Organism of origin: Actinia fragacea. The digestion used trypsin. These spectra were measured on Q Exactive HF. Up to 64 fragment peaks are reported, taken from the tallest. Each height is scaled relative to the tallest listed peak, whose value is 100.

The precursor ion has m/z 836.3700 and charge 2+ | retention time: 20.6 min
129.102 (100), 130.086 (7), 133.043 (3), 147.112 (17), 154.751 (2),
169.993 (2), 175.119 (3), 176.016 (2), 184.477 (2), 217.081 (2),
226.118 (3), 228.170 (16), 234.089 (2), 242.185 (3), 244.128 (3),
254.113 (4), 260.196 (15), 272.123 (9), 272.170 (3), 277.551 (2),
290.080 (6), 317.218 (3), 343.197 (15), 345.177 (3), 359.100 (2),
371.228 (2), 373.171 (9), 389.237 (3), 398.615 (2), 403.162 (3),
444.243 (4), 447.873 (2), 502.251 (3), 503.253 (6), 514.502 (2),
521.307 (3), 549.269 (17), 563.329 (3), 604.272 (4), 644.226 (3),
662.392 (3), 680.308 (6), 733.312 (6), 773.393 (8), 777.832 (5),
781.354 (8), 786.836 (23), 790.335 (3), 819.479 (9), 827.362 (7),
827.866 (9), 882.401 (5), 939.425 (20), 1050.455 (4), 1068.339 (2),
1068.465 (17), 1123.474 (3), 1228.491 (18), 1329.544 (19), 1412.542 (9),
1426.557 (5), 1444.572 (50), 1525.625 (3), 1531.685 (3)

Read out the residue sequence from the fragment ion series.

The neutral mass calculated from the precursor m/z 836.3700 and charge 2+ is 1670.725 Da.

y series | from C-terminus | start H2O + H+ (19.018):
y1 147.112: +128.094 = K
y2 260.196: +113.084 = L/I
y3 389.237: +129.041 = E
y4 549.269: +160.032 = C(+57.02)
y5 680.308: +131.039 = M
y6 781.354: +101.046 = T
y7 882.401: +101.047 = T
y8 939.425: +57.024 = G
y9 1068.465: +129.040 = E
y10 1228.491: +160.026 = C(+57.02)
y11 1329.544: +101.053 = T
y12 1444.572: +115.028 = D
End of the y ladder to MH+: 227.16 = a gap that may be K + V (this step gives no order)

The b series is read from the N-terminus and starts from a proton (1.007):
b2 228.170: +227.163 = a gap that may be K + V (this step gives no order)
b3 343.197: +115.027 = D
b4 444.243: +101.046 = T
b5 604.272: +160.029 = C(+57.02)
b6 733.312: +129.040 = E
b7 790.335: +57.023 = G
b 1123.474: +333.139 = a gap that may be F + W (this step gives no order)
b 1412.542: +289.068 = a gap that may be C(+57.02) + E (this step gives no order)
b 1525.625: +113.083 = L/I
From the end of the b ladder to the whole peptide (MH+, less water): 128.10 = K

Putting the steps together: {227.163}DTC(cam)EGTTMC(cam)ELK. This is not a full sequence. Leu and Ile weigh the same, so both are written L.

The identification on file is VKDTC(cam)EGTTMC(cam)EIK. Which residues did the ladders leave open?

- VK: calculated 227.163, observed 227.163
Its calculated mass is 1670.731 Da, and the precursor gives 1670.725.

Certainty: very strong, 99%
Annotated peaks:
y1-H2O	129.102
y1-NH3	130.086
immonium C(cam)	133.043
y1	147.112
internal-DT	217.081
b2	228.170
y2-H2O	242.185
internal-KD	244.128
y2	260.196
internal-C(cam)E	290.080
b3	343.197
internal-KDT	345.177
y3-H2O	371.228
y3	389.237
internal-C(cam)EI	403.162
b4	444.243
y4	549.269
b5	604.272
y5	680.308
b6	733.312
y13-H2O++	777.832
y6	781.354
y13++	786.836
b7	790.335
prec-H2O++	827.362
prec-H2O++ M+1	827.866
y7	882.401
y8	939.425
y9-H2O	1050.455
y9	1068.465
b10	1123.474
y10	1228.491
y11	1329.544
b12	1412.542
y12-H2O	1426.557
y12	1444.572
b13	1525.625